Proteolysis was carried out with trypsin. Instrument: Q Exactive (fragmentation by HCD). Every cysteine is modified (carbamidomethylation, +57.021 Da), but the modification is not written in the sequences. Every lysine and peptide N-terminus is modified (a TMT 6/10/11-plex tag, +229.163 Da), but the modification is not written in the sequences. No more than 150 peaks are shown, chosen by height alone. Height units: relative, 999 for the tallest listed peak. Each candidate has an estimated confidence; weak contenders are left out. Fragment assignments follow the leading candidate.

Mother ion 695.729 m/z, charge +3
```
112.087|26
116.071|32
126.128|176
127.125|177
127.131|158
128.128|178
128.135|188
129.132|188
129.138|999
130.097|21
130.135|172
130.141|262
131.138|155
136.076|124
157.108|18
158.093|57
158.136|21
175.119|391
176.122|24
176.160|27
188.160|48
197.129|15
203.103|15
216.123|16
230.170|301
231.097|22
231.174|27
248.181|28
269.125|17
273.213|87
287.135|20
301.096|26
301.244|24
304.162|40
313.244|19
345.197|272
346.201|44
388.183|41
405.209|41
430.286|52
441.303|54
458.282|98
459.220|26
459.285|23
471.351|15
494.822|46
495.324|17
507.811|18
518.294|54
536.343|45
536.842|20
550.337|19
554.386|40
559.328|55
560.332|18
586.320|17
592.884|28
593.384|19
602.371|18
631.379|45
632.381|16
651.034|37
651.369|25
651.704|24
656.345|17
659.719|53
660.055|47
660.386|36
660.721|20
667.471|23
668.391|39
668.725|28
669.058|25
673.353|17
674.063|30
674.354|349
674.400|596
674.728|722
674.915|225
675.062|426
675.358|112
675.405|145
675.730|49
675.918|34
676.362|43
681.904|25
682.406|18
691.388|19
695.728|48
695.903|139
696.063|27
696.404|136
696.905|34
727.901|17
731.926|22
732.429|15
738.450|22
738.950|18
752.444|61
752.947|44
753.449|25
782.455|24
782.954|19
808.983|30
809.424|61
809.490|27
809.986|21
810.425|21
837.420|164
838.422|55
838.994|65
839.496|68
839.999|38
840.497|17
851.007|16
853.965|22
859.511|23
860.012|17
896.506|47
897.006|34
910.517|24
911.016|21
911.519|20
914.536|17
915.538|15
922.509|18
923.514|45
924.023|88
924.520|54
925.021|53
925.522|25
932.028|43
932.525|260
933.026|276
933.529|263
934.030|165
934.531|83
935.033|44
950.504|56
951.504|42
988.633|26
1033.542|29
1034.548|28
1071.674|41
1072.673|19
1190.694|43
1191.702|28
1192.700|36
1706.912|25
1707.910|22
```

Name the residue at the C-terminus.
Arginine [R].

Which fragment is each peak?
ion	m/z
y1	175.119
y2	304.162
y3	405.209
y4	518.294
y5	631.379
y6	988.633
y6(2+)	494.822
b1	345.197
b2	458.282
b3	559.328
b4	674.354
b5	837.420
b6	950.504
b8(2+)	727.901
y1-H2O	157.108
y1-NH3	158.093
y2-NH3	287.135
y3-NH3	388.183
y7-CH4SO	1071.674
b4-H2O	656.345
b7-CH4SO	1033.542
a2	430.286
a5	809.424
a6	922.509
p-CH4SO(3+)	674.400
p(3+)	695.728
Imm-R-NH3	112.087
Imm-Y	136.076
tag ion	230.170
tag reporter	126.128
tag reporter	127.125
tag reporter	127.131
tag reporter	128.128
tag reporter	128.135
tag reporter	129.132
tag reporter	129.138
tag reporter	130.135
tag reporter	130.141
tag reporter	131.138
y1 isotope	176.122
tag ion isotope	231.174
b1 isotope	346.201
b2 isotope	459.285
y6(2+) isotope	495.324
b3 isotope	560.332
y5 isotope	632.381
p-CH4SO(3+) isotope	674.728
p-CH4SO(3+) 2nd isotope	675.062
p(3+) isotope	696.063
a5 isotope	810.425
b5 isotope	838.422
b6 isotope	951.504
b7-CH4SO isotope	1034.548
y7-CH4SO isotope	1072.673

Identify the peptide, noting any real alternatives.
DLTDYLM[Oxidation]KILTER, probability 0.99

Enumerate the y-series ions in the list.
y1, y2, y3, y4, y5 and y6.

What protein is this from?
Actin, cytoplasmic 2 (Actg1, P63260), residues 184 to 196 (shared; other genes: 7).

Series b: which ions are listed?
b1, b2, b3, b4, b5, b6 and b8.

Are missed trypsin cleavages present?
1 altogether: after K8.